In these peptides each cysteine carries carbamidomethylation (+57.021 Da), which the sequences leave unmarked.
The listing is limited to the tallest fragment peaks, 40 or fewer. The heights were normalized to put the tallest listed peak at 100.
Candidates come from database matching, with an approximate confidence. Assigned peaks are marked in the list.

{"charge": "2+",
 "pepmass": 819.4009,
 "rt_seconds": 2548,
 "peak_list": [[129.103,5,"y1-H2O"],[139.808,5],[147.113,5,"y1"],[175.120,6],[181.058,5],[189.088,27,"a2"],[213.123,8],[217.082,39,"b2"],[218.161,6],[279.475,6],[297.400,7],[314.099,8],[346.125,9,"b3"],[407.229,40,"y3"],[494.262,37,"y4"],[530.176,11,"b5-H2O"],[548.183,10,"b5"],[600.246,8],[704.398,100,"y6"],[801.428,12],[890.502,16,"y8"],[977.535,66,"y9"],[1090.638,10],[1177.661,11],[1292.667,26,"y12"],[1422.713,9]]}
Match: SEEDSLSSVPISPYK
Estimated confidence: 99%
Other possibilities: none
Modified residues: none
Precursor error: +2.5 ppm
Share of listed intensity explained: 79%
Bonds covered: 9 of 14
Taxon: Homo sapiens
Residues the ladder does not order: S1-E2, D4-S5, S8-V9, P10-I11, P13-Y14

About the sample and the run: The sample material stems from Homo sapiens. Fragmented using HCD.